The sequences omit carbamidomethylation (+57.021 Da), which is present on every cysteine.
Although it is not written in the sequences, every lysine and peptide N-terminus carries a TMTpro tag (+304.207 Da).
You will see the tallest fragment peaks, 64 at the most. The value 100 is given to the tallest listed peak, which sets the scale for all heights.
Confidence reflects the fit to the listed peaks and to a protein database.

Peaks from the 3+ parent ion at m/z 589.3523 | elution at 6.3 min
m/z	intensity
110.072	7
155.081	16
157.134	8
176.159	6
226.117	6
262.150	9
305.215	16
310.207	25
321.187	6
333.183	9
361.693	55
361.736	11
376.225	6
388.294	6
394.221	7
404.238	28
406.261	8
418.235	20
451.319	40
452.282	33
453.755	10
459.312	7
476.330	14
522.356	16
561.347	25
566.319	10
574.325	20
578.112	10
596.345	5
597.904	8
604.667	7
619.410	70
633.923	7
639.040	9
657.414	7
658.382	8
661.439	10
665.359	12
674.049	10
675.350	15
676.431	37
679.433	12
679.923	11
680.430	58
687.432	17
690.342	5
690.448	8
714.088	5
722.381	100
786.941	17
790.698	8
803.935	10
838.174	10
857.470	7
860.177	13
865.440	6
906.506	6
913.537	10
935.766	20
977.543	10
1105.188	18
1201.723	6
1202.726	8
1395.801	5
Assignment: M(ox)AAAGIAAIGPAK
Match confidence: 99%
Molecular formula: C66[13C]14H138N16[15N]4O21S | Precursor error: -3.8 ppm | Bond coverage: 8 of 12 | Observed mass: 1765.035 Da | Peptide ends: one end was not made by the enzyme
Peaks accounted for: 226.117 is internal GPA, 305.215 is intact tag, 310.207 is y3 2+, 451.319 is y1, 522.356 is y2, 619.410 is y3, 658.382 is b5-CH4SO, 665.359 is b4, 676.431 is y4, 722.381 is b5, 906.506 is b7, 913.537 is b8-CH4SO, 977.543 is b8

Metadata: The sample comes from Homo sapiens. Sample conditions: run type: fraction series; material: spinal cord tissue; extract: high-pH reversed-phase peptide fraction; fraction: 28. Peptides were produced with trypsin as the protease. MS instrument: Orbitrap Astral | fragmentation: HCD.